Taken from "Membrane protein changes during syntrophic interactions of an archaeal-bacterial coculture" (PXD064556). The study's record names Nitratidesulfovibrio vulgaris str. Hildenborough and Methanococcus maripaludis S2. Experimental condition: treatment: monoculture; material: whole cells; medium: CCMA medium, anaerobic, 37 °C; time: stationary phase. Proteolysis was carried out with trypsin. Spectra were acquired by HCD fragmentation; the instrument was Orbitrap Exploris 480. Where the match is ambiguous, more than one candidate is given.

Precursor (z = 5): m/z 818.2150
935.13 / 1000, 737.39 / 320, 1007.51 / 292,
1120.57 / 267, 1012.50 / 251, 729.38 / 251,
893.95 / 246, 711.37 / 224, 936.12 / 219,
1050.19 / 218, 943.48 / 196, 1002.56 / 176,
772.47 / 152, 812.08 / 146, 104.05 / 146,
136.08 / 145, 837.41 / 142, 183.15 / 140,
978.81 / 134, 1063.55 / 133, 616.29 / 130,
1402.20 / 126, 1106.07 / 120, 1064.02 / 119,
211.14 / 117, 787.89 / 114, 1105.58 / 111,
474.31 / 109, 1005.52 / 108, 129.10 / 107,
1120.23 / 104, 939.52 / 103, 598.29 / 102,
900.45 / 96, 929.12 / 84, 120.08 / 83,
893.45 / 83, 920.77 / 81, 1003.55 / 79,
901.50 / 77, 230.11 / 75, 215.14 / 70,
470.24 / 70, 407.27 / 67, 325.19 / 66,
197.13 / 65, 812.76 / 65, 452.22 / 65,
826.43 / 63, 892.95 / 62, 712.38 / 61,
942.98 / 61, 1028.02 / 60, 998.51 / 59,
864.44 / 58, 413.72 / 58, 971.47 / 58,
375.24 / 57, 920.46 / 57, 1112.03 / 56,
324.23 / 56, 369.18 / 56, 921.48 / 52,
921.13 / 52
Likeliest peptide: EGTVTQIPILTMPDDDITHPIPDLTGYITEGQIVLSR with a calcium ion in place of two protons (+37.947 Da) (unlocalised) 40%
Measured neutral mass: 4086.039 Da
Annotated peaks: 104.05 (imm M); 136.08 (imm Y); 183.15 (IP-CO internal); 197.13 (LT-H2O internal); 211.14 (IP internal); 215.14 (LT internal); 230.11 (TQ internal); 324.23 (IPI internal); 369.18 (b(4)-H2O); 375.24 (y(3)); 474.31 (y(4)); 598.29 (b(6)-H2O); 616.29 (b(6)); 711.37 (b(7)-H2O); 729.38 (b(7)); 772.47 (y(7)); 826.43 (b(8)); 864.44 (y(23)³⁺); 900.45 (y(16)²⁺); 901.50 (y(8)); 935.13 (y(25)³⁺); 939.52 (b(9)); 978.81 (y(26)³⁺); 1002.56 (y(9)); 1005.52 (y(18)²⁺); 1012.50 (y(27)³⁺); 1050.19 (y(28)³⁺); 1120.23 (y(30)³⁺); 1120.57 (y(30)³⁺+i); 1402.20 (y(25)²⁺)